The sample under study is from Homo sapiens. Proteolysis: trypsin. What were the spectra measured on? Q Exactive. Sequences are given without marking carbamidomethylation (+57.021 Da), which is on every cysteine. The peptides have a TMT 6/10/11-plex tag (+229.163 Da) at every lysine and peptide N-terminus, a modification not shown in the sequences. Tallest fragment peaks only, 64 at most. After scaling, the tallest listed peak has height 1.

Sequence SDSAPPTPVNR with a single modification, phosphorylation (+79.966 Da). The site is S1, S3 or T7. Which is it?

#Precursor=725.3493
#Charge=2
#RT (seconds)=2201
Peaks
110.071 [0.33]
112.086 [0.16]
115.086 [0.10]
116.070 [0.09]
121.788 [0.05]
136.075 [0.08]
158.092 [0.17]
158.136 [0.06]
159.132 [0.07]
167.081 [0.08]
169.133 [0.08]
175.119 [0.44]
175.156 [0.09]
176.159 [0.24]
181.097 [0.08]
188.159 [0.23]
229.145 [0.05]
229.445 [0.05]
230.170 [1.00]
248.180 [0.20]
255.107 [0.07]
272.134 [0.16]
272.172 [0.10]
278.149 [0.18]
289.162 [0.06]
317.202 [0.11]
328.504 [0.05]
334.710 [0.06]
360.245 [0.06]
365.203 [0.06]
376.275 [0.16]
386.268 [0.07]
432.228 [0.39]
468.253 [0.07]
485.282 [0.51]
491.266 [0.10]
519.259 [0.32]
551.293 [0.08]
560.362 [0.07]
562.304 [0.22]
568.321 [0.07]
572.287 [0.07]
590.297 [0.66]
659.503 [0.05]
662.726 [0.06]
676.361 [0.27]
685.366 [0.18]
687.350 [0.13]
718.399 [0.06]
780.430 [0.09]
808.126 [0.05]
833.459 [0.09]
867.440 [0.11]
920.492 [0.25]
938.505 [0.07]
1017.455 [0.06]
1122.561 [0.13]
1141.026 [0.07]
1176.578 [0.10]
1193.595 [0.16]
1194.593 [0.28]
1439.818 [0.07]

What is seen for b3 at 519.259, b4 at 590.297 and b5 at 687.350 fits T7 and does not fit S3. Ion(s) b2 at 432.228, b3 at 519.259 and b4 at 590.297: match for T7, no match for S1. The modification is on T7: SDSAPPT(+79.97)PVNR.

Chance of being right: 99%
What each peak is: 112.086 immonium R-NH3 | 158.092 y1-NH3 | 175.119 y1 | 230.170 cleaved tag | 272.134 y2-NH3 | 289.162 y2 | 317.202 b1 | 432.228 b2 | 468.253 y4-NH3 | 485.282 y4 | 491.266 a3 | 519.259 b3 | 562.304 a4 | 568.321 y5-H3PO4 | 572.287 b4-H2O | 590.297 b4 | 676.361 precursor-H3PO4++ | 687.350 b5 | 833.459 y8-H3PO4 | 867.440 b7-H3PO4 | 920.492 y9-H3PO4